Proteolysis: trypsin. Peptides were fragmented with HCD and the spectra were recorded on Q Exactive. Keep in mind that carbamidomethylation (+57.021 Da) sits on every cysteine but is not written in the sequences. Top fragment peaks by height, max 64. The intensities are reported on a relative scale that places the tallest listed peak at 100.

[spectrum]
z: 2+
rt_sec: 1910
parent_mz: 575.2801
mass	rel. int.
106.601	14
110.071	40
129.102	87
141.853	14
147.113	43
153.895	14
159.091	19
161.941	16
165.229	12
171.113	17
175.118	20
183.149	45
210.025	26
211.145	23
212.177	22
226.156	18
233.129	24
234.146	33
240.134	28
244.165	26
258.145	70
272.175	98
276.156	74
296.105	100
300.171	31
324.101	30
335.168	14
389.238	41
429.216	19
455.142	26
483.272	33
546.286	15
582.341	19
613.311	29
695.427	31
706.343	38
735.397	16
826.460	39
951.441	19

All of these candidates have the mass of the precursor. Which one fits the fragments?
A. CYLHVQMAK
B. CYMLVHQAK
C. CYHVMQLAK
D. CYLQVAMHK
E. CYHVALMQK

CYMLVHQAK, choice B. b and y ions that find a matching peak: 3 for A, 7 for B, 3 for C, 3 for D and 3 for E.

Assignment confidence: near certain
Annotated peaks: a2 (296.105) | y1-H2O (129.102) | y1 (147.113) | imm(H) (110.071) | y7 (826.460) | y4 (483.272) | y6 (695.427) | b2 (324.101) | b3 (455.142) | y5 (582.341)